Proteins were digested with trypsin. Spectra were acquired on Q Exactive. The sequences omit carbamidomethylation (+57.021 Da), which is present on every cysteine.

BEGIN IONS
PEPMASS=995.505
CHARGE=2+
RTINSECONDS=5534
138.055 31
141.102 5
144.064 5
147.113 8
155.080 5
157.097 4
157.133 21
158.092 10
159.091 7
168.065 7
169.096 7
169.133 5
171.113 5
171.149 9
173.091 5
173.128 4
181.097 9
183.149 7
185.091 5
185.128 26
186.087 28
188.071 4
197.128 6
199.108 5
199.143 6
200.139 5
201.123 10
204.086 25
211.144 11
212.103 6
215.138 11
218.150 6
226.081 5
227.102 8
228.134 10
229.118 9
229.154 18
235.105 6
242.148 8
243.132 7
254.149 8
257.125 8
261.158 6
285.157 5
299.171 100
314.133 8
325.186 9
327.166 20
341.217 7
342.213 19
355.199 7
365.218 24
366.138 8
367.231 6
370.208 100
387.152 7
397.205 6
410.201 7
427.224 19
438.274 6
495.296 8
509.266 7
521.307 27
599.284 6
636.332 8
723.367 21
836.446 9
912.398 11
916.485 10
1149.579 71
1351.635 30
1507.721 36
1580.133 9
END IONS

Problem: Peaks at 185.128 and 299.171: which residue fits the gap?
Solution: Gap of 114.043 observed, consistent with residue mass 114.043 for asparagine (N).

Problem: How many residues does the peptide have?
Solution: The peptide has 20 residues.

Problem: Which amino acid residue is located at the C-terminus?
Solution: K, lysine.

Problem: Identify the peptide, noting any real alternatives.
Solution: AINAIGVSDPSEISDGVFAK
How sure: 0.99
Close rivals: nothing close

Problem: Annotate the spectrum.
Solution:
m/z 147.113: y1
m/z 157.097: internal-GV
m/z 157.133: a2
m/z 158.092: internal-NA-CO
m/z 171.113: internal-IG
m/z 185.091: internal-PS
m/z 185.128: b2
m/z 186.087: internal-NA
m/z 200.139: y2-H2O
m/z 201.123: y2-NH3
m/z 215.138: internal-EI-CO
m/z 218.150: y2
m/z 228.134: internal-IN
m/z 242.148: internal-AIG
m/z 243.132: internal-EI
m/z 299.171: b3
m/z 314.133: internal-PSE
m/z 341.217: internal-AIGV
m/z 342.213: a4
m/z 365.218: y3
m/z 370.208: b4
m/z 387.152: internal-SDPS
m/z 521.307: y5
m/z 636.332: y6
m/z 723.367: y7
m/z 836.446: y8
m/z 1149.579: y11
m/z 1351.635: y13
m/z 1507.721: y15